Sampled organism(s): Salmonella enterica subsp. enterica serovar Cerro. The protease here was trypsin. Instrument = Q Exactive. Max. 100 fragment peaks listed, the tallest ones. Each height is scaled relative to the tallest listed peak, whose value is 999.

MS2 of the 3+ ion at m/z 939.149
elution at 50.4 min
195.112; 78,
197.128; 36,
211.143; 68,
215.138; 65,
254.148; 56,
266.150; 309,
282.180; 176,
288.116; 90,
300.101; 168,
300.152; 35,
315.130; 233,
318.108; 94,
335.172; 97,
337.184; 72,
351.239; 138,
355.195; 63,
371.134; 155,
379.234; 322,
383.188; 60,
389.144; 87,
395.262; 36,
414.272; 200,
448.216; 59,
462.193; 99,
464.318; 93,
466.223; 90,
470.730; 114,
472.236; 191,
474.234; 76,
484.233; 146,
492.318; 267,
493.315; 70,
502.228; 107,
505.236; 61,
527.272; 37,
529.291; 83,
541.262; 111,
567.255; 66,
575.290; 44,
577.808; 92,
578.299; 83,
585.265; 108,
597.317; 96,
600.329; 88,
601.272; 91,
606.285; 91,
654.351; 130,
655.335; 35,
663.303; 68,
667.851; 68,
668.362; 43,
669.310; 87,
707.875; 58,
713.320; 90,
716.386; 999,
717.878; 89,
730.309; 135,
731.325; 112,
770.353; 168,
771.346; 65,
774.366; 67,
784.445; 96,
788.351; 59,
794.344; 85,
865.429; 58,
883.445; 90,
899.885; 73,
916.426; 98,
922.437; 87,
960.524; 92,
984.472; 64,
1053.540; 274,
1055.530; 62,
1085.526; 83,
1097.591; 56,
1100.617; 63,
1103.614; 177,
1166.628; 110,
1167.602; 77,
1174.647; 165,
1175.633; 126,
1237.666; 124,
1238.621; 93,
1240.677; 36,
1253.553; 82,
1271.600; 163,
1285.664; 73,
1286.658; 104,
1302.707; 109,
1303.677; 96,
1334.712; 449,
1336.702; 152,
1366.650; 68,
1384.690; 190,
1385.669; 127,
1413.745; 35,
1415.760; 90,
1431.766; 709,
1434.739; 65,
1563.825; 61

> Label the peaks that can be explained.
int(PP) 195.112
int(PV) 197.128
int(LP) 211.143
int(LT) 215.138
int(GPV) 254.148
int(PPA) 266.150
int(PAL) 282.180
int(TGE) 288.116
b3-H2O 300.101
int(GEL) 300.152
b3 318.108
y3 335.172
int(GPVT) 355.195
b4-H2O 371.134
int(LPPA) 379.234
b4 389.144
int(PALL) 395.262
y8^2+ 470.730
y4 472.236
a5 474.234
int(PPALL) 492.318
b5 502.228
y9^2+ 527.272
b6-H2O 585.265
y5 601.272
int(PIEEH) 606.285
int(PIEEHG) 663.303
y12^2+ 667.851
y13-NH3^2+ 707.875
b7-H2O 713.320
y13^2+ 716.386
y6 730.309
b7 731.325
b8-H2O 770.353
b8-NH3 771.346
b8 788.351
y8-H2O 922.437
b10 984.472
y9 1053.540
b11 1085.526
y10 1166.628
y11 1237.666
y24-H2O^2+ 1240.677
b13 1271.600
y12 1334.712
b14-H2O 1366.650
b14 1384.690
y13-H2O 1413.745
y13 1431.766

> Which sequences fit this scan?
{"EGMALTQGPVTGELPPALLPIEEHGMK": "99%"}

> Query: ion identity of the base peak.
m/z 716.386 corresponds to y13^2+, i.e. the last 13 residues (PPALLPIEEHGMK), charge 2+.

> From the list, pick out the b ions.
b3, b4, b5, b7, b8, b10, b11, b13 and b14.

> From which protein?
Ribosomal RNA large subunit methyltransferase I (rlmI, Q8ZQ64, Salmonella typhimurium), residues 172 to 198; it is shared, with other genes numbering 2.